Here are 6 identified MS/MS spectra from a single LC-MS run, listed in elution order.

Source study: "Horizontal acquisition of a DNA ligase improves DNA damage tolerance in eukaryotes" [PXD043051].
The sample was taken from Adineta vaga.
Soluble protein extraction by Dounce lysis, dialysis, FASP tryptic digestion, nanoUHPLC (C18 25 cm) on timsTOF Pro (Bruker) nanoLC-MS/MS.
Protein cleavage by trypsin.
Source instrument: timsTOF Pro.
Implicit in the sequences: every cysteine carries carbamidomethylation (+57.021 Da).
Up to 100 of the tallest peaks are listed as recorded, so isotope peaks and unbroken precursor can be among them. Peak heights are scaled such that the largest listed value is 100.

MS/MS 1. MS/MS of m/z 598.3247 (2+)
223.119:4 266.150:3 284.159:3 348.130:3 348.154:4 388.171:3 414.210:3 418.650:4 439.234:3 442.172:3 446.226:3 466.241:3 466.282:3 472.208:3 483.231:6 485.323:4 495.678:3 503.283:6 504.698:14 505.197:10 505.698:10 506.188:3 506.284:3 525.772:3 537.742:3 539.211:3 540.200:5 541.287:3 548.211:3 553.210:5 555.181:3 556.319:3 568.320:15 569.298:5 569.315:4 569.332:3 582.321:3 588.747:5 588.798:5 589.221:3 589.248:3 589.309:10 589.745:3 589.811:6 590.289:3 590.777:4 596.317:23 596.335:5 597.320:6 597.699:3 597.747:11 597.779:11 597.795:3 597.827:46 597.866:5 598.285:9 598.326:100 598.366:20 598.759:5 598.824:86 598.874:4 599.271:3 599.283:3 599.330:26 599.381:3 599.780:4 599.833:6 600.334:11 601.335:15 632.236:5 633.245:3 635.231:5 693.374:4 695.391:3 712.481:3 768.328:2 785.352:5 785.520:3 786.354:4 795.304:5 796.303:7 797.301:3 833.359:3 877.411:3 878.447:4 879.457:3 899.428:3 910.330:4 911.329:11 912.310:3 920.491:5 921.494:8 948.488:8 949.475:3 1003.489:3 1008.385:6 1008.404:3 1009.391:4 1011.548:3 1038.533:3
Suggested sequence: PRDNIPPSATK, probability 0.98
Peak labels:
* 598.33 = precursor^2
* 598.82 = precursor^2 isotope
* 596.32 = b5
* 568.32 = a5
* 589.31 = precursor-18^2
* 948.49 = b9
* 589.81 = precursor-18^2 isotope
* 503.28 = y5
* 483.23 = b4
* 597.32 = b5 isotope
* 693.37 = b6
* 541.29 = y10-17^2
* 466.24 = b9-17^2
* 582.32 = y6-18
* 439.23 = b8^2

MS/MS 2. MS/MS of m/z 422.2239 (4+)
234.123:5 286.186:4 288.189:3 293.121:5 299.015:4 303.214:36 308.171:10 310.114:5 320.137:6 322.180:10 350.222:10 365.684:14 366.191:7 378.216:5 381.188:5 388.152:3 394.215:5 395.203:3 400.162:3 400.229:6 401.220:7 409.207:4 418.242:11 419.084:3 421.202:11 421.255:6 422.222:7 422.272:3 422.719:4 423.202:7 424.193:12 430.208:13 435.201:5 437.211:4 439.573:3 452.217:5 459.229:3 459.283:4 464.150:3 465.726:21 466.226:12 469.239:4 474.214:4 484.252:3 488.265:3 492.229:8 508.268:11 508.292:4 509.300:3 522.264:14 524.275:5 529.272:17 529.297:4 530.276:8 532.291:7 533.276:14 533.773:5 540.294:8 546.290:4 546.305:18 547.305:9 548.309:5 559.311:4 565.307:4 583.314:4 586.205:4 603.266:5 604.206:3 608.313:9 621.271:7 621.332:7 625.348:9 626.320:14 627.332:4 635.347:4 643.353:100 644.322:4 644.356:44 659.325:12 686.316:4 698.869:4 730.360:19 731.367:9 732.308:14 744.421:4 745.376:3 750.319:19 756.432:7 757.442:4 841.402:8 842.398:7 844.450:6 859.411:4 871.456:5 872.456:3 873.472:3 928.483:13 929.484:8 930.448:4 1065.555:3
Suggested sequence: AEAHVLHGDIPQDKR, probability 0.99
Peak labels:
* 643.35 = y5
* 644.36 = y5 isotope
* 303.21 = y2
* 465.73 = b9^2
* 546.31 = y4
* 529.27 = y4-17
* 533.28 = y9^2
* 626.32 = y5-17
* 522.26 = b10^2
* 928.48 = y8
* 466.23 = b9^2 isotope
* 418.24 = y3
* 322.18 = y5^2
* 350.22 = HVL internal
* 308.17 = AHV internal
* 625.35 = y5-18
* 547.31 = y4 isotope
* 530.28 = y4-17 isotope
* 929.48 = y8 isotope
* 401.22 = y3-17
* 423.20 = LHGD internal
* 422.22 = precursor^4
* 756.43 = y6
* 621.33 = b6
* 421.26 = AHVL internal
* 400.23 = y3-18
* 524.28 = y9-18^2
* 310.11 = HGD internal
* 548.31 = y4 2nd isotope
* 871.46 = y7
* 757.44 = y6 isotope
* 469.24 = PQDK internal
* 286.19 = y2-17
* 930.45 = b9
* 698.87 = y12-18^2
* 1065.56 = y9
* 872.46 = y7 isotope

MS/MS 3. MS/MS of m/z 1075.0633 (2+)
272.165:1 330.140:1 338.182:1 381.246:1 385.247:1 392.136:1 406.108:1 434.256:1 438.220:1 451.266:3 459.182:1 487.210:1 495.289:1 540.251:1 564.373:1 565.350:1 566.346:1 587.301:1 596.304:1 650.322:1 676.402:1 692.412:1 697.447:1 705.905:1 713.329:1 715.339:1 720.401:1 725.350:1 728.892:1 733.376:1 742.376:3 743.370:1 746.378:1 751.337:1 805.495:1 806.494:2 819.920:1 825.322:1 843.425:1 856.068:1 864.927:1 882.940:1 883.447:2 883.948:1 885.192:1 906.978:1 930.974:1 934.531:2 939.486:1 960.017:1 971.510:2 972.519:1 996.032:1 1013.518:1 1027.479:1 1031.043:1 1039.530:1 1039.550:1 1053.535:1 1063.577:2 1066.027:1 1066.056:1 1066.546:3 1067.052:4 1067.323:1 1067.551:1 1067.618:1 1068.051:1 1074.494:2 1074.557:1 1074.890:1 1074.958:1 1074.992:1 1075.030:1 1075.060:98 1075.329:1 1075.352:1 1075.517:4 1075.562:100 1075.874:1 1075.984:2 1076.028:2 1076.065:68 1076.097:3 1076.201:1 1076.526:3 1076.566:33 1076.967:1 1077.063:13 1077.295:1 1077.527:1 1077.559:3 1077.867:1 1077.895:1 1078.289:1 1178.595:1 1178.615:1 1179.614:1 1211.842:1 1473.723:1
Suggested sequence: ASLLQNDTKDEELQILYR, probability 0.99
Peak labels:
* 1075.06 = precursor^2
* 1067.05 = precursor-17^2 isotope
* 1066.55 = precursor-17^2
* 742.38 = b7
* 451.27 = y3
* 971.51 = b9
* 934.53 = y7
* 1063.58 = y8
* 1067.55 = precursor-17^2 2nd isotope
* 1068.05 = precursor-17^2 3rd isotope
* 385.25 = b4
* 996.03 = y16^2
* 972.52 = b9 isotope
* 939.49 = y15^2
* 692.41 = y5
* 338.18 = y2
* 1066.06 = precursor-18^2
* 1178.62 = y9
* 1039.55 = y17^2
* 805.50 = y6
* 725.35 = b7-17
* 882.94 = y14^2
* 495.29 = b5-18
* 1179.61 = y9 isotope
* 272.17 = b3
* 1031.04 = y17-17^2
* 459.18 = QNDT internal
* 843.43 = b8
* 930.97 = y15-17^2

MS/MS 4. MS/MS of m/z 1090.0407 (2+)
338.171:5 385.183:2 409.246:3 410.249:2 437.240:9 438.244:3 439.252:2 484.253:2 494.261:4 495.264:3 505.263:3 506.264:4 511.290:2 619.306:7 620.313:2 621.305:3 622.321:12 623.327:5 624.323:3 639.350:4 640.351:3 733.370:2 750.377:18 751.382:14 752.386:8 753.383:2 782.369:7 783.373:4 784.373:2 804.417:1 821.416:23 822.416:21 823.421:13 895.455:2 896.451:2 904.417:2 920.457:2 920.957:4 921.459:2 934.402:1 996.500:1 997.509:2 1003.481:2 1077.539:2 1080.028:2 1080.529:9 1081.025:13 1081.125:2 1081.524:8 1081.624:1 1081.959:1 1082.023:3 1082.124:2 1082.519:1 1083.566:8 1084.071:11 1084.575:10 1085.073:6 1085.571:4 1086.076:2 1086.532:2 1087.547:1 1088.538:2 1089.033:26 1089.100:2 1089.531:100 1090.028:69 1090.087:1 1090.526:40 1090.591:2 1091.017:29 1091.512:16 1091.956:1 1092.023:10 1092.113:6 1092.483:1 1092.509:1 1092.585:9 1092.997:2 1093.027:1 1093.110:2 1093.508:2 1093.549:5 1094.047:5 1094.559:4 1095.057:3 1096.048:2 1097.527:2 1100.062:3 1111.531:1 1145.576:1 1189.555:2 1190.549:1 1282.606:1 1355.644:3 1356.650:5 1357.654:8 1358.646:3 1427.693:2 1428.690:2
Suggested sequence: PVEIGQEAPDFTLYNTEQK, probability 0.90
Peak labels:
* 1090.03 = precursor^2
* 1090.53 = precursor^2 isotope
* 1081.03 = precursor-18^2
* 1081.52 = precursor-18^2 isotope
* 782.37 = y6
* 619.31 = y5
* 783.37 = y6 isotope
* 505.26 = y4
* 1082.02 = precursor-18^2 2nd isotope
* 1355.64 = y11
* 895.46 = y7
* 620.31 = y5 isotope
* 784.37 = y6 2nd isotope
* 997.51 = y8 isotope
* 896.45 = y7 isotope
* 1082.52 = precursor-18^2 3rd isotope
* 996.50 = y8

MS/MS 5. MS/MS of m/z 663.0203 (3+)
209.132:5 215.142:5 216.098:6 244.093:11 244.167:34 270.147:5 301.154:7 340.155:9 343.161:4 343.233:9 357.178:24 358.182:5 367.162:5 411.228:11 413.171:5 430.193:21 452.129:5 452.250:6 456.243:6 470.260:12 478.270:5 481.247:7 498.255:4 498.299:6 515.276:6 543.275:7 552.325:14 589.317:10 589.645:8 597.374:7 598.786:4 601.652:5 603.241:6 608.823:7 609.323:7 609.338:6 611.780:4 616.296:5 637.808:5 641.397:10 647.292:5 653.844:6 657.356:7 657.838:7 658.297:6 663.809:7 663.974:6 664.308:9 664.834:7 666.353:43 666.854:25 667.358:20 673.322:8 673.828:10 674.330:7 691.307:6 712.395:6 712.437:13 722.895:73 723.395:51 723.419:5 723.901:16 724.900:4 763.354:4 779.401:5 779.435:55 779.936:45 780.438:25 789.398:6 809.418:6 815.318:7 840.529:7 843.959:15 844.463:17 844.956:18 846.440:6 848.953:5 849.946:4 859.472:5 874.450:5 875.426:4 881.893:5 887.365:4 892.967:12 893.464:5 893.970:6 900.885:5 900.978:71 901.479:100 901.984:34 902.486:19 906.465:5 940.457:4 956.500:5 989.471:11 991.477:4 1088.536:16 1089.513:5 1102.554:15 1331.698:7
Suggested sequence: SVNELINDFDKANALVPK, probability 0.99
Peak labels:
* 901.48 = y16^2 isotope
* 722.90 = y13^2
* 900.98 = y16^2
* 779.44 = y14^2
* 723.40 = y13^2 isotope
* 779.94 = y14^2 isotope
* 666.35 = y12^2
* 901.98 = y16^2 2nd isotope
* 244.17 = y2
* 780.44 = y14^2 2nd isotope
* 666.85 = y12^2 isotope
* 357.18 = NEL internal
* 430.19 = b4
* 667.36 = y12^2 2nd isotope
* 902.49 = y16^2 3rd isotope
* 844.46 = y15^2 isotope
* 723.90 = y13^2 2nd isotope
* 843.96 = y15^2
* 712.44 = y7
* 470.26 = NELI internal
* 244.09 = NE internal
* 641.40 = y6
* 673.83 = b12^2
* 343.23 = y3
* 301.15 = b3
* 543.28 = b5
* 657.84 = y12-17^2
* 664.83 = b12-18^2
* 1331.70 = y12
* 657.36 = precursor-17^3
* 674.33 = b12^2 isotope
* 840.53 = y8
* 609.32 = y11^2
* 216.10 = NE-28 internal
* 456.24 = VNEL internal
* 413.17 = b4-17
* 358.18 = NEL internal isotope
* 343.16 = VNE internal

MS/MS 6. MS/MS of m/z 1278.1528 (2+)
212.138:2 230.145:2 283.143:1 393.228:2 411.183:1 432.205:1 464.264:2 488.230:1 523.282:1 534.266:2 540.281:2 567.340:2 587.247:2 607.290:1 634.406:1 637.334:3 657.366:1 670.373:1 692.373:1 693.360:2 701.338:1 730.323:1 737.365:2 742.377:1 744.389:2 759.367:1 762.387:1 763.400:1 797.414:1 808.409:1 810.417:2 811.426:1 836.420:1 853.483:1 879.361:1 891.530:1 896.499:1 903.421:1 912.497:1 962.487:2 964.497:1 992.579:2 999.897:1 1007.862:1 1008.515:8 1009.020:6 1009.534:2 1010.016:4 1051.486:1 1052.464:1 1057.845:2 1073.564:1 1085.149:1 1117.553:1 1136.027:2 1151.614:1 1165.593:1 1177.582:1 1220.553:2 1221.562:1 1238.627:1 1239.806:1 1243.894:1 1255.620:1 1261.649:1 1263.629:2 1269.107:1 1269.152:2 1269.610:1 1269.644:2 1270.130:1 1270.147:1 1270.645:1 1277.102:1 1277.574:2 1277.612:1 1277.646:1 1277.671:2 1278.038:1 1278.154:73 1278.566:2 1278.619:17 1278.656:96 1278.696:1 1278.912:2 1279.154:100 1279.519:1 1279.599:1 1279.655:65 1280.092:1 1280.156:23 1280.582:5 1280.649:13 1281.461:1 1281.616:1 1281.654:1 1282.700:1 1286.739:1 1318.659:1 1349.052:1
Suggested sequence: YFTKPPLDQMQSTAIAAVEAAFR, probability 0.90
Peak labels:
* 1279.15 = precursor^2 2nd isotope
* 1278.66 = precursor^2 isotope
* 1278.15 = precursor^2
* 1279.66 = precursor^2 3rd isotope
* 1008.52 = y19^2
* 1009.02 = y19^2 isotope
* 637.33 = b5
* 464.26 = y4
* 1269.64 = precursor-18^2 isotope
* 540.28 = b4
* 962.49 = b8
* 1269.15 = precursor-18^2
* 393.23 = y3
* 283.14 = a2
* 1270.65 = precursor-18^2 3rd isotope
* 692.37 = y6
* 797.41 = y15^2
* 1270.15 = precursor-18^2 2nd isotope
* 1117.55 = b21^2
* 763.40 = y7